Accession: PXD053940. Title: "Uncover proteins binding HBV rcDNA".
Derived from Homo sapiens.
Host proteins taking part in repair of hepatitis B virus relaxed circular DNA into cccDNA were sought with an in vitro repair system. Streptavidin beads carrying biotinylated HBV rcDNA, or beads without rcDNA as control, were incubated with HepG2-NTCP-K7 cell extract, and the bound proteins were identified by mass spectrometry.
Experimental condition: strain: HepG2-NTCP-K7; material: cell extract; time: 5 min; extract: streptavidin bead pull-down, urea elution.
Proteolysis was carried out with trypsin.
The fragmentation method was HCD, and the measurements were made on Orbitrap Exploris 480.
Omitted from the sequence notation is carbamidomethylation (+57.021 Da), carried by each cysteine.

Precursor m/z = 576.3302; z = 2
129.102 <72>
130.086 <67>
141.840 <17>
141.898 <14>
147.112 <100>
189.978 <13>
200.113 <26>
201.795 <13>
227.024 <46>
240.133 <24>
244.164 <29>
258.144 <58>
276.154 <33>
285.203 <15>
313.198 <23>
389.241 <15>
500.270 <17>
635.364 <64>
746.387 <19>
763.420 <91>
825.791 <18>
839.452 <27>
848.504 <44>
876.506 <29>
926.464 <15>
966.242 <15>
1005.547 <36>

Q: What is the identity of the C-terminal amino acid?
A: K = lysine.

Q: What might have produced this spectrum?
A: (+43.01)-RLPPQQIEK
P(correct): 85%

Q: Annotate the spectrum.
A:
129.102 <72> y1-H2O
130.086 <67> y1-NH3
141.840 <17> n/a
141.898 <14> n/a
147.112 <100> y1
189.978 <13> n/a
200.113 <26> b1
201.795 <13> n/a
227.024 <46> n/a
240.133 <24> n/a
244.164 <29> n/a
258.144 <58> y2-H2O
276.154 <33> y2
285.203 <15> a2
313.198 <23> b2
389.241 <15> y3
500.270 <17> y4-NH3
635.364 <64> b5
746.387 <19> b6-NH3
763.420 <91> b6
825.791 <18> n/a
839.452 <27> y7
848.504 <44> a7
876.506 <29> b7
926.464 <15> n/a
966.242 <15> n/a
1005.547 <36> b8

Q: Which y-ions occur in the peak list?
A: y1, y2, y3 and y7.

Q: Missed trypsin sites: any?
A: Yes, 1; the enzyme did not cut after R1.

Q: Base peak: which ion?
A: m/z 147.112: y1, the last residue (K), charge 1+.

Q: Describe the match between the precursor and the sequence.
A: The deviation from the calculated m/z of 576.3302 is 0.0 ppm.